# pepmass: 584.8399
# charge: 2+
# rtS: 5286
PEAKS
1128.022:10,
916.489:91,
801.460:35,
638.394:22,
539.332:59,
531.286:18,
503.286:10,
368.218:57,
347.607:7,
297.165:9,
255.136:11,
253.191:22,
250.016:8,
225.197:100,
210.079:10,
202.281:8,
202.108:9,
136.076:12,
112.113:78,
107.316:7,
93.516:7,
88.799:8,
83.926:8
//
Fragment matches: y5+ 539.332; y6+ 638.394; y7+ 801.460; y8+ 916.489; b2+ 253.191; b3+ 368.218; b4+ 531.286; a1+ 112.113; a2+ 225.197; a4+ 503.286; Imm-Y 136.076
Call: (+26.02)-LLDYVPIGPR (confidence 0.40)

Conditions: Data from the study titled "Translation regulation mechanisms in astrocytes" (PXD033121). The sample analysed here came from Mus musculus. Digestion of the proteins employed trypsin. Acquired on Q Exactive HF with HCD.